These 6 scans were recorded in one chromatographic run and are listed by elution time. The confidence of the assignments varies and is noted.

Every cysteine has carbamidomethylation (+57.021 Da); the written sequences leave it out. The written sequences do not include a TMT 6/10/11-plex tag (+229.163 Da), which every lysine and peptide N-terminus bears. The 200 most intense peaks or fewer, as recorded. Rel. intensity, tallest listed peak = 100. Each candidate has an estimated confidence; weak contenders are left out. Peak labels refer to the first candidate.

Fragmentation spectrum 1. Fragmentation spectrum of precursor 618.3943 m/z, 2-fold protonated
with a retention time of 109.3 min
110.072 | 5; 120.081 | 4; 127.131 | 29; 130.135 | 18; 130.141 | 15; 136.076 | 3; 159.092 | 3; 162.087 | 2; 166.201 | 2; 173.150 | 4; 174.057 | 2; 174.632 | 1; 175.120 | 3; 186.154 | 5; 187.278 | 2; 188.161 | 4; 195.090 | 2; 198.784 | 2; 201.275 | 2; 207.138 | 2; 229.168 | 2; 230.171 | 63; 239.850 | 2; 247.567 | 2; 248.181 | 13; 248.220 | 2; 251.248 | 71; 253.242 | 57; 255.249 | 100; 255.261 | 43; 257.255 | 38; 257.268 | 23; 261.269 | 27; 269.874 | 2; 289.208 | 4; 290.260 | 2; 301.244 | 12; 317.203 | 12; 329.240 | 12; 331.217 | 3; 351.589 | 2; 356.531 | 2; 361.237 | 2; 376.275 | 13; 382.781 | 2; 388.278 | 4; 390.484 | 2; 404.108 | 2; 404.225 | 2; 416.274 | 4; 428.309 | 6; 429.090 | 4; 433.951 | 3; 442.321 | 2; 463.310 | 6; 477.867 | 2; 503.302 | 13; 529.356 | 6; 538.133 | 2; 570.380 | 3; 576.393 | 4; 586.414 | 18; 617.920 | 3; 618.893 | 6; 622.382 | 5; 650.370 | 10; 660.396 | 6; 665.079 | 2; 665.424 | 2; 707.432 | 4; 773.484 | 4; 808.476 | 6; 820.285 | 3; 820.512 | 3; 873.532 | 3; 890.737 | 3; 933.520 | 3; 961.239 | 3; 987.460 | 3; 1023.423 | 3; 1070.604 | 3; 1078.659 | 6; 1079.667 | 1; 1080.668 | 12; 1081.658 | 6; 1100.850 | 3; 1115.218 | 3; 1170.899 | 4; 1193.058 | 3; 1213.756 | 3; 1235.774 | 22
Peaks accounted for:
376.275: y1
463.310: y2
576.393: y3
707.432: y4
808.476: y5
329.240: b1
428.309: b2
529.356: b3
660.396: b4
773.484: b5
301.244: a1
1235.774: parent
230.171: cleaved tag
127.131: tag reporter
130.135: tag reporter
130.141: tag reporter
Likeliest peptide: VVTMLSK
P(correct): 0.90
Formula: C50[13C]8H104N10[15N]2O14S
Error: +1.3 ppm
Bond coverage: 6 of 6
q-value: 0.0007
Source protein: Uncharacterized protein (A0A3Q2D9U9)
Residues: 198-204
Precursor neutral mass: 1234.774 Da

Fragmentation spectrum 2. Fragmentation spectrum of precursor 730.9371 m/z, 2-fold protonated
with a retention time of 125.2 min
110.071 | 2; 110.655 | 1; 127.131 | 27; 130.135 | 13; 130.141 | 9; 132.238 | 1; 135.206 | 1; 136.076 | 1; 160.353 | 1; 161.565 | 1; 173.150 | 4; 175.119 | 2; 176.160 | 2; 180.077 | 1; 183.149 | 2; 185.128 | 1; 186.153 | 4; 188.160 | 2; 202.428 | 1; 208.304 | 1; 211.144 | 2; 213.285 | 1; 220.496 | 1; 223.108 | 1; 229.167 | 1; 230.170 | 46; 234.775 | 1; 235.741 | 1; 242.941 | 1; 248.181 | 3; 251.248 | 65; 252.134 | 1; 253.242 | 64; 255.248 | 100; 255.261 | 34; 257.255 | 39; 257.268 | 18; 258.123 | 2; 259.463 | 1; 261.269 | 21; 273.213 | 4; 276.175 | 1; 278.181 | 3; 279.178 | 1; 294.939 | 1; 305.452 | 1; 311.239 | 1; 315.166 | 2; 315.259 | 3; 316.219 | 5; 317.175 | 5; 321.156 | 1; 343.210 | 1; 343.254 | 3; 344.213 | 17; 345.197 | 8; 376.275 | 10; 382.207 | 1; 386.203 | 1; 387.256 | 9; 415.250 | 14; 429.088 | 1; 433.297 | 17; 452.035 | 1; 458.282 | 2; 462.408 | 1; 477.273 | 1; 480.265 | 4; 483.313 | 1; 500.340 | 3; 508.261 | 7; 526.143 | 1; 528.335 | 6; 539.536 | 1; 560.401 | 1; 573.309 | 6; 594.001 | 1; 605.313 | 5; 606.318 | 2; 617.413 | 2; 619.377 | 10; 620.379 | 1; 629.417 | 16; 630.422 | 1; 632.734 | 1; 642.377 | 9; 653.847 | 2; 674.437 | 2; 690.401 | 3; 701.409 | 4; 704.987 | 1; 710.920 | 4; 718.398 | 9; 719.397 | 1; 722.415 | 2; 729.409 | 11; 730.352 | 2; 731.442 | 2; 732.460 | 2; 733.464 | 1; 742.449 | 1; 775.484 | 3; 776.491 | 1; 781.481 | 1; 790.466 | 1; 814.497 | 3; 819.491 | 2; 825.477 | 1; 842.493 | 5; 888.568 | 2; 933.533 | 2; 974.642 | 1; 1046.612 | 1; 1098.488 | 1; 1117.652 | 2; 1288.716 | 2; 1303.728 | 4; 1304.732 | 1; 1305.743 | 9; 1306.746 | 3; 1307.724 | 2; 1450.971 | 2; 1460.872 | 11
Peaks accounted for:
376.275: y1
433.297: y2
619.377: y3
819.491: y5
933.533: y6
1046.612: y7
1117.652: y8
344.213: b1
415.250: b2
528.335: b3
642.377: b4
842.493: b6
316.219: a1
387.256: a2
500.340: a3
814.497: a6
722.415: parent-NH3++
230.170: cleaved tag
127.131: tag reporter
130.135: tag reporter
130.141: tag reporter
620.379: y3 iso1
Likeliest peptide: NALNSLWGK
P(correct): 0.99
Formula: C61[13C]8H111N15[15N]2O17
Error: +3.0 ppm
Bond coverage: 7 of 8
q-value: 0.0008
Source protein: Eukaryotic translation initiation factor 3 subunit E (EIF3E, A0A3Q2E2Y7)
Residues: 165-173
Precursor neutral mass: 1459.860 Da

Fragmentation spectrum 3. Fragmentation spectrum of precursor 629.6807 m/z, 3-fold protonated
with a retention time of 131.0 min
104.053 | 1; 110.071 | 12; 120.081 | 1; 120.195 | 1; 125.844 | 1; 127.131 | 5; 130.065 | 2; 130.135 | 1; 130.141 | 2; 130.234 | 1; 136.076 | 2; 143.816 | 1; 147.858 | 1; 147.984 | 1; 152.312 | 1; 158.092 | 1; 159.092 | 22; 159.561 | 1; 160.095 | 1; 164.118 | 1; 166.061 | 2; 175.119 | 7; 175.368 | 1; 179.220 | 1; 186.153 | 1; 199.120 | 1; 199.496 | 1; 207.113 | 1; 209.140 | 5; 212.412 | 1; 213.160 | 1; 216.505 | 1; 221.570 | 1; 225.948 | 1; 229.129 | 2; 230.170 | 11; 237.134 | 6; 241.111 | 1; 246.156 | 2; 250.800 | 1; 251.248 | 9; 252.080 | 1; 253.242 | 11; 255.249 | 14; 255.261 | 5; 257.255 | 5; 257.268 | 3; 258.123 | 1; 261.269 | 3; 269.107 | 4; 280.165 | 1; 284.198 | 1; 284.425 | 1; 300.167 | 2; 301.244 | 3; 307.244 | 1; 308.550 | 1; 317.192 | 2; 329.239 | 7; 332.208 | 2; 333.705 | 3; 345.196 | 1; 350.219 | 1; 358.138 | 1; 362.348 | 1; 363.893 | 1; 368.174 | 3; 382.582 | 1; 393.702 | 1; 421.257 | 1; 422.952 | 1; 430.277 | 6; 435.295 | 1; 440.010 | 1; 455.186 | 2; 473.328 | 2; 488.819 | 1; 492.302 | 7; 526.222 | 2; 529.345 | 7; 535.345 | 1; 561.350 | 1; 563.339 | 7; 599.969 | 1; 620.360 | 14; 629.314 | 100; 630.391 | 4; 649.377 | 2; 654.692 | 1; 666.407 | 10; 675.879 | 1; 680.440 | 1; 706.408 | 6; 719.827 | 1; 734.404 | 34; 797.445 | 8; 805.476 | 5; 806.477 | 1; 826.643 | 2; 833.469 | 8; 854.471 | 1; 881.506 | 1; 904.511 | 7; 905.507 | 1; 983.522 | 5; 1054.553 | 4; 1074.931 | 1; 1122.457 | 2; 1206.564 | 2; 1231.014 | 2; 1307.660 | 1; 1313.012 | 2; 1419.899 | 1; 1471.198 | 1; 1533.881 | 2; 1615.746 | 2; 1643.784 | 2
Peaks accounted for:
175.119: y1
246.156: y2
317.192: y3
430.277: y4
529.345: y5
666.407: y6
333.705: y6++
797.445: y7
983.522: y8
1054.553: y9
329.239: b1
492.302: b2
563.339: b3
620.360: b4
734.404: b5
833.469: b6
904.511: b7
158.092: y1-NH3
229.129: y2-NH3
300.167: y3-NH3
649.377: y6-NH3
1307.660: y12-NH3
301.244: a1
535.345: a3
706.408: a5
805.476: a6
209.140: int(HV-CO)
213.160: int(VL)
237.134: int(HV)
241.111: int(MH-CO)
258.123: int(AW)
269.107: int(MH)
284.198: int(VLA)
350.219: int(HVL)
368.174: int(MHV)
421.257: int(HVLA)
455.186: int(WMH)
526.222: int(AWMH)
104.053: imm M
110.071: imm H
136.076: imm Y
159.092: imm W
230.170: cleaved tag
127.131: tag reporter
130.135: tag reporter
130.141: tag reporter
160.095: imm W iso1
806.477: a6 iso1
905.507: b7 iso1
Likeliest peptide: VYAGNVAWMHVLAAR
P(correct): 0.99
Formula: C84[13C]4H136N23[15N]O20S
Error: +0.8 ppm
Bond coverage: 14 of 14
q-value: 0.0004
Source protein: Hydroxy-delta-5-steroid dehydrogenase, 3 beta- and steroid delta-isomerase (A0A3Q2E282)
Residues: 228-242
Precursor neutral mass: 1886.020 Da

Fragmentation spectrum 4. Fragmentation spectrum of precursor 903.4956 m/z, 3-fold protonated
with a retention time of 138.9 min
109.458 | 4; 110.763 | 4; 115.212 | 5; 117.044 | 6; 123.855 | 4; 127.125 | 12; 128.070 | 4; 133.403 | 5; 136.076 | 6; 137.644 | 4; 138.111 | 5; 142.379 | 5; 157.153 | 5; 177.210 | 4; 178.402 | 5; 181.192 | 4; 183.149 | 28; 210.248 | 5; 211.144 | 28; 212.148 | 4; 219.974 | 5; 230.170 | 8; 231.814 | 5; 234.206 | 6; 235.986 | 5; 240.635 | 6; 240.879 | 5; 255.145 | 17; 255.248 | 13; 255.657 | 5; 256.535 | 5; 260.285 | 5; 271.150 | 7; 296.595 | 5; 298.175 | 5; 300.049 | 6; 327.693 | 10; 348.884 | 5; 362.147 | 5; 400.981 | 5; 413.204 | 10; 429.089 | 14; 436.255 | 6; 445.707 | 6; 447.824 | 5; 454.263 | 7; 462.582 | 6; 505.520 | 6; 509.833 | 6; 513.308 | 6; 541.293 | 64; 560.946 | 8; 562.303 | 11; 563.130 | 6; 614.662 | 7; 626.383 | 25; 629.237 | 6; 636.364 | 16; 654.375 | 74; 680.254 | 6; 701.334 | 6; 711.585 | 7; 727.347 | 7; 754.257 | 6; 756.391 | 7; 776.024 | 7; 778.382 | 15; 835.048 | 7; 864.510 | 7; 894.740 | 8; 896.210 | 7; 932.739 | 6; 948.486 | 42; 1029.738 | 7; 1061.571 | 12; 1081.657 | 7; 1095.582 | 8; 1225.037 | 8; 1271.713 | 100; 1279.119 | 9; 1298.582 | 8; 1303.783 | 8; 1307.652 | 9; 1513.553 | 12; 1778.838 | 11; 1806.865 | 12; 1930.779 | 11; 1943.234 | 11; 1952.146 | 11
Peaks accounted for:
778.382: y7
948.486: y9
1061.571: y10
1271.713: y12
636.364: y12++
454.263: b2
541.293: b3
271.150: b3++
654.375: b4
327.693: b4++
864.510: b6
562.303: b9++
255.145: y2-NH3
436.255: b2-H2O
1307.652: b11-NH3
513.308: a3
626.383: a4
183.149: int(IP-CO)
211.144: int(IP)
298.175: int(SIP)
413.204: int(PLSD)
136.076: imm Y
230.170: cleaved tag
127.125: tag reporter
212.148: int(IP) iso1
Likeliest peptide: SHSIPLSDGNSIPLIGLGTYANPR
P(correct): 0.90
Formula: C117[13C]4H195N32[15N]O37
Error: +5.7 ppm
Bond coverage: 9 of 23
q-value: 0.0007
Source protein: Aldo-keto reductase family 1 member D1 (A0A3Q2CBN5)
Residues: 7-30
Precursor neutral mass: 2707.465 Da

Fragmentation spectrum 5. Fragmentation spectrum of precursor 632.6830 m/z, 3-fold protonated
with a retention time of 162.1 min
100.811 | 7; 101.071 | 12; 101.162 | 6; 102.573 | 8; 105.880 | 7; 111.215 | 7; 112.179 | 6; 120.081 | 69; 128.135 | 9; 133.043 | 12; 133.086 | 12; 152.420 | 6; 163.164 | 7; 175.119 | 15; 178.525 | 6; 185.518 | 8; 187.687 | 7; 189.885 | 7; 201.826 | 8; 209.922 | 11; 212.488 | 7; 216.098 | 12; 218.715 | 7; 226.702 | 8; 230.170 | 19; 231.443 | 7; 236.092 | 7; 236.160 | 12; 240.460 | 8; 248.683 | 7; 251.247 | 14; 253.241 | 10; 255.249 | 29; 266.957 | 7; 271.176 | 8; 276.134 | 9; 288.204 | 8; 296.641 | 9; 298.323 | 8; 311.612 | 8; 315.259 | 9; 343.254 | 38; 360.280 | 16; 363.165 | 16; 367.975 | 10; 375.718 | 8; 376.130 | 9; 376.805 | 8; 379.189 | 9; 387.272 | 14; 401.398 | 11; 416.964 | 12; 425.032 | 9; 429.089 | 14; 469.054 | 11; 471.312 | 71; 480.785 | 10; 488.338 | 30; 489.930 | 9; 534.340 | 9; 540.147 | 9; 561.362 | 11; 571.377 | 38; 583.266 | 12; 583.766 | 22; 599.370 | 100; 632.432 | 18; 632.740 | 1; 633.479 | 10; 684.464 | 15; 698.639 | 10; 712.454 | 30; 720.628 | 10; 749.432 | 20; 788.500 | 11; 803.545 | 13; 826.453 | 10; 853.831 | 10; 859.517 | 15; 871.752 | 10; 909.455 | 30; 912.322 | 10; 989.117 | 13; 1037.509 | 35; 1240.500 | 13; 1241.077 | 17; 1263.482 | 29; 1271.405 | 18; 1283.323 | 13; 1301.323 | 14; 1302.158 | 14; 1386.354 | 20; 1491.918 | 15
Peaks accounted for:
175.119: y1
288.204: y2
387.272: y3
534.340: y4
749.432: y6
909.455: y7
1037.509: y8
343.254: b1
471.312: b2
599.370: b3
712.454: b4
859.517: b5
271.176: y2-NH3
315.259: a1
571.377: a3
684.464: a4
363.165: int(SQF)
376.130: int(QCS)
101.071: imm Q
120.081: imm F
133.043: imm C(cam)
230.170: cleaved tag
128.135: tag reporter
Likeliest peptide: LQQLFQCSQFVIR
P(correct): 0.99
Formula: C83[13C]4H139N22[15N]O22S
Error: -1.0 ppm
Bond coverage: 11 of 12
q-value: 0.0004
Source protein: Mitochondrial import receptor subunit TOM7 homolog (A0A3Q2E5E1)
Residues: 12-24
Precursor neutral mass: 1895.027 Da

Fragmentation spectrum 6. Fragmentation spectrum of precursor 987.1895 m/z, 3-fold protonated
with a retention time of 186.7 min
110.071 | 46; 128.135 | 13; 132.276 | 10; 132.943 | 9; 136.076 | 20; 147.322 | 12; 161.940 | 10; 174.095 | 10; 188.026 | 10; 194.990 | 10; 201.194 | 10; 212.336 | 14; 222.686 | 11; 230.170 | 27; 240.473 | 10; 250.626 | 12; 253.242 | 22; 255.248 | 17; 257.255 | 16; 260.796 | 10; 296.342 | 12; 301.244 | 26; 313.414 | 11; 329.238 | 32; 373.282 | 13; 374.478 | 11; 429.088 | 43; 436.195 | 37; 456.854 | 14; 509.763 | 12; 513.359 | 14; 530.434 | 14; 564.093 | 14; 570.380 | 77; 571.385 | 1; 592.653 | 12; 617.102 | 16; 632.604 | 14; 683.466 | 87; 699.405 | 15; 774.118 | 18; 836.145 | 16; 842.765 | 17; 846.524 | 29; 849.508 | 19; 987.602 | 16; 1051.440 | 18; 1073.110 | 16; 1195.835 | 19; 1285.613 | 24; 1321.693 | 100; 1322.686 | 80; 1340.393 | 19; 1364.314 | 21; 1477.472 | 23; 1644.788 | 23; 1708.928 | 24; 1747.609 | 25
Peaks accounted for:
1321.693: y13
329.238: b1
513.359: b3
570.380: b4
683.466: b5
846.524: b6
301.244: a1
110.071: imm H
136.076: imm Y
230.170: cleaved tag
128.135: tag reporter
571.385: b4 iso1
1322.686: y13 iso1
Likeliest peptide: VLAGLYTPGDGHIDPYSLTMALAAGAR
P(correct): 0.60
Precursor neutral mass: 2958.547 Da

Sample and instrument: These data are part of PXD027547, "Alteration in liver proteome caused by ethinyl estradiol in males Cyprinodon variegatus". Species of origin: Cyprinodon variegatus. Experimental condition: run type: fraction series; material: liver; sex: male; TMT mix: 5 ethinyl estradiol 100 ng/L pools and 5 solvent control (DMSO) pools; time: 7 days exposure. The digest was prepared with trypsin. Which instrument? LTQ Orbitrap Elite.